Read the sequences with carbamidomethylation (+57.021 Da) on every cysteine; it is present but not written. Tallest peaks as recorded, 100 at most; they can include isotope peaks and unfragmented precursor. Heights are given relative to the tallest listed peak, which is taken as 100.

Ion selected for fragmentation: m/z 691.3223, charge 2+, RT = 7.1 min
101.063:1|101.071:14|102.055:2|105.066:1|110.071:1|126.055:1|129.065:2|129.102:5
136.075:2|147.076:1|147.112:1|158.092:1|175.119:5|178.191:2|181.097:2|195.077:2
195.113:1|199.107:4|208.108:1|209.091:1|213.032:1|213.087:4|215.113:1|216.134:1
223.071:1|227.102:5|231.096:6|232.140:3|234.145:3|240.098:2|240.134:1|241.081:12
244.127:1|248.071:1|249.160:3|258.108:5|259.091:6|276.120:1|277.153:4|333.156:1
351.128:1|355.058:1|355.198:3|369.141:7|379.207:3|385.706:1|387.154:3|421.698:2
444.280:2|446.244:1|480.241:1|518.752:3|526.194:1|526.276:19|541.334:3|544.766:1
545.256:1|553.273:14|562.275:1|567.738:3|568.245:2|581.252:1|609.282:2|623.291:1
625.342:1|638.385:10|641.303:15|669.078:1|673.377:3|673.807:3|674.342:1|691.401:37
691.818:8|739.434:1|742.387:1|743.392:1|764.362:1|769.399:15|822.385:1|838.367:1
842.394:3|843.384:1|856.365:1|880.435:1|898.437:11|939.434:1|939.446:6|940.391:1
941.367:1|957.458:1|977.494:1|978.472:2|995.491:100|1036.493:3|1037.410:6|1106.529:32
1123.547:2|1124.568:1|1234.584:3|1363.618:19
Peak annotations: 175.119 y(1); 232.140 y(2); 379.207 y(3); 526.276 y(4); 641.303 y(5); 769.399 y(6); 898.437 y(7); 995.491 y(8); 1123.547 y(9); 562.275 y(9)(2+); 259.091 b(2); 387.154 b(3); 856.365 b(7); 158.092 y(1)-17; 215.113 y(2)-17; 623.291 y(5)-18; 880.435 y(7)-18; 978.472 y(8)-17; 1106.529 y(9)-17; 553.273 y(9)-18(2+); 1234.584 y(10)-18; 241.081 b(2)-18; 369.141 b(3)-18; 102.055 a(1); 231.096 a(2); 199.107 internal PE-28; 209.091 internal PE-18; 216.134 internal KD-28; 227.102 internal PE; 240.098 internal EQ-18; 244.127 internal KD; 258.108 internal EQ; 355.198 internal PEK; 764.362 internal PEKDFF; 101.071 imm(Q)
Proposed peptide: EEQPEKDFFGR
Reliability: 0.99
Bond coverage: 9 of 10 | Precursor neutral mass: 1380.630 Da | Stretches of unproven order: none

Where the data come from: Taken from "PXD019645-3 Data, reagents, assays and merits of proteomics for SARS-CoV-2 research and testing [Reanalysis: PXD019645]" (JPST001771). The study provides deep proteomes of cell line models used in SARS-CoV-2 research (Calu-3, Caco-2, ACE2-transfected A549, Vero E6) and follows proteome changes upon SARS-CoV-2 infection of Vero E6 cells. It also builds spectral libraries for DIA and PRM assays of viral proteins. Protease for the digest: trypsin. These spectra were measured on Orbitrap Fusion Lumos.